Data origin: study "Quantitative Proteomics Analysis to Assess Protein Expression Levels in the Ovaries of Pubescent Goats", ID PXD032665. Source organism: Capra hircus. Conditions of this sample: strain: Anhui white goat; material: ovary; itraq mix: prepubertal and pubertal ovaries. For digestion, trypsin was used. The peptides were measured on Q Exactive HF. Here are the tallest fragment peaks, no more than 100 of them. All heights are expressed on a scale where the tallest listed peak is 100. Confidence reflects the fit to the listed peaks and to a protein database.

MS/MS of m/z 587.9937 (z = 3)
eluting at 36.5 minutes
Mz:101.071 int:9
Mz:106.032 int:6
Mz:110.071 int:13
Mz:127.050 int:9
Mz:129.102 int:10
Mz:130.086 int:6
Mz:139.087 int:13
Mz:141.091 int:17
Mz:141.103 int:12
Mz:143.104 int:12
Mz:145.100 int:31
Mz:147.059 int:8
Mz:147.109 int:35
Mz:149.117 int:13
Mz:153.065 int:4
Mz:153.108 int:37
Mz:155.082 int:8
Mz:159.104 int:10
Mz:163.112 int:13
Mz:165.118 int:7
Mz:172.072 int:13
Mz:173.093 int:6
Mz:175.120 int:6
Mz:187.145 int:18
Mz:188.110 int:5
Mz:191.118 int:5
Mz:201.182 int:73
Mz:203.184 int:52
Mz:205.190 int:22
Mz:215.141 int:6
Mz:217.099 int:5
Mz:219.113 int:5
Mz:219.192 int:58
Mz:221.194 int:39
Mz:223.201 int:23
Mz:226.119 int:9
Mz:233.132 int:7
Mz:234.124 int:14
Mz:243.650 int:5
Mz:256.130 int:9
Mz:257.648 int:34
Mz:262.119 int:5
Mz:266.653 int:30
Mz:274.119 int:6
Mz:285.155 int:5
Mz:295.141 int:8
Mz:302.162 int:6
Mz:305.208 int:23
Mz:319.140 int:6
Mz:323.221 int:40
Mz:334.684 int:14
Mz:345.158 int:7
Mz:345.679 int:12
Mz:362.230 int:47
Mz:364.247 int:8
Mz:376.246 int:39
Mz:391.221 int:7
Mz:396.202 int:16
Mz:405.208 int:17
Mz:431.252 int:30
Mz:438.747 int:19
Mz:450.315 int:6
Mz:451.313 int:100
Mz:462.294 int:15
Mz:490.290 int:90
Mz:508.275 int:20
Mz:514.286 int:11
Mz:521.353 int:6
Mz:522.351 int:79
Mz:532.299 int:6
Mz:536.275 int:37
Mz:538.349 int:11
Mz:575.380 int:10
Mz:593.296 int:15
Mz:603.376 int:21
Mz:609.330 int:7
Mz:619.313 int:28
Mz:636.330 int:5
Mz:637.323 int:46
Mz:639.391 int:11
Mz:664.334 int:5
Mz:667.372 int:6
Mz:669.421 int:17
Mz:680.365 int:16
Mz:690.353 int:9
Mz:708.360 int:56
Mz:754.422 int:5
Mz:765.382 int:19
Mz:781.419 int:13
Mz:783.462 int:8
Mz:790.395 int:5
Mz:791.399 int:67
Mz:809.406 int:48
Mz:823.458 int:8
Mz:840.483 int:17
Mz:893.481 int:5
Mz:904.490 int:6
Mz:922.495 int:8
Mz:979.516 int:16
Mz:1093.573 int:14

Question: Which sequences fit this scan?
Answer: [+304.2054]-GC[+71.0371]TATLGNFAK[+304.2054]
Confidence in the match: 0.90
Other contenders: none

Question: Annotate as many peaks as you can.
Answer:
285.155: internal LGN
305.208: intact tag
319.140: internal GNF
362.230: b1
451.313: y1
508.275: a2
522.351: y2
536.275: b2
609.330: a3
619.313: b3-H2O
637.323: b3
669.421: y3
680.365: a4
690.353: b4-H2O
708.360: b4
783.462: y4
791.399: b5-H2O
809.406: b5
823.458: y5-NH3
840.483: y5
904.490: b6-H2O
922.495: b6
979.516: b7

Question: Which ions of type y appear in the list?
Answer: y1, y2, y3, y4 and y5.